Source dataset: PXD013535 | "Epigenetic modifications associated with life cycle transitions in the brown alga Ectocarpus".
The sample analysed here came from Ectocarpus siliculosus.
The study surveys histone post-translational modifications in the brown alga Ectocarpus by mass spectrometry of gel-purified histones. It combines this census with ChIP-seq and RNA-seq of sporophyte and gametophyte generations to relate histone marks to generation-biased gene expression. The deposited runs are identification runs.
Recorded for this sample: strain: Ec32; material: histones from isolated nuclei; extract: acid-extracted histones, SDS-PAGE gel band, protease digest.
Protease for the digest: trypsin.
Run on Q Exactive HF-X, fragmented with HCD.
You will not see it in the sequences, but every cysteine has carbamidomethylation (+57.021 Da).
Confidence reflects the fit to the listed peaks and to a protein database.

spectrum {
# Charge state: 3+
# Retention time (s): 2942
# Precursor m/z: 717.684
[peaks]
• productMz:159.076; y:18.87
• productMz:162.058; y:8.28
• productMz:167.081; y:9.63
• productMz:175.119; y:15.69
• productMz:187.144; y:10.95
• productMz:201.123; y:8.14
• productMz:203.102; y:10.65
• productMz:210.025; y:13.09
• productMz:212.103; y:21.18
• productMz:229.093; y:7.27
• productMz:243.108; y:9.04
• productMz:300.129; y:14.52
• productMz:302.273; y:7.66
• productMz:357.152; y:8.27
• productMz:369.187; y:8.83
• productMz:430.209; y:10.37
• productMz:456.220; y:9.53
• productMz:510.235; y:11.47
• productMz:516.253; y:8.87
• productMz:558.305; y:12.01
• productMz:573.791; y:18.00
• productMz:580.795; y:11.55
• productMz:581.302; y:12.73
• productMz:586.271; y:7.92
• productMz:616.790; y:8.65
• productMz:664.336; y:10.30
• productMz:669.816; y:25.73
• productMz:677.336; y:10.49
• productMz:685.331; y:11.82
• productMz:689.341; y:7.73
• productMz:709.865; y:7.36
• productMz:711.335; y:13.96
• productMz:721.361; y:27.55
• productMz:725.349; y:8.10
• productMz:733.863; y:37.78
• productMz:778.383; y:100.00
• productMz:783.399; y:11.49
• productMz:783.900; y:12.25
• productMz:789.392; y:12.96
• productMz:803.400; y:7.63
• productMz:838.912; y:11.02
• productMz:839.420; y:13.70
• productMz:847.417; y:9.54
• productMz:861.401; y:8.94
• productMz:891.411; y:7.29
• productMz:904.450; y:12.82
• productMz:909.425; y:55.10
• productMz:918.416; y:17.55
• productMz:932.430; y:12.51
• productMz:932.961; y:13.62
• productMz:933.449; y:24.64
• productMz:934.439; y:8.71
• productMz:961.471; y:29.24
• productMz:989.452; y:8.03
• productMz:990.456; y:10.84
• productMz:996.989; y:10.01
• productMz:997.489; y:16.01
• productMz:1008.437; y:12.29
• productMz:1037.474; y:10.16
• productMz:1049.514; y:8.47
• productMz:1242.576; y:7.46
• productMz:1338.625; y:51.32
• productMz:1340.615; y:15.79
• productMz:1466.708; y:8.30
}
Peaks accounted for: 203.10 [y2] | 664.34 [y6] | 721.36 [y7] | 778.38 [y8] | 909.43 [y9] | 1037.47 [y10] | 1338.63 [y13] | 669.82 [y13++] | 1466.71 [y14] | 733.86 [y14++] | 783.40 [y15++] | 847.42 [y16++] | 904.45 [y17++] | 932.96 [y18++] | 961.47 [y19++] | 996.99 [y20++] | 159.08 [b2] | 685.33 [b8] | 891.41 [y9-H2O] | 510.24 [y10-H2O++] | 725.35 [y14-NH3++] | 838.91 [y16-NH3++] | 212.10 [b3-H2O] | 229.09 [int GGN] | 243.11 [int NQ] | 300.13 [int GNQ] | 357.15 [int GGNQ] | 430.21 [int PGFQ] | 783.90 [y15++ M+1] | 839.42 [y16-NH3++ M+1] | 997.49 [y20++ M+1]
ID: ASAGGNQVKPGFQMGGGFRTPS
ID confidence: 99%
Calculated mass: 2150.0327 Da; Protein: Manganese stabilising protein (PsbO, D8LG03); Position in protein: 205-226; Cleavage: one end was not made by the enzyme; Stretches of unproven order: A1-S2, P10-F12, G17-T20, P21-S22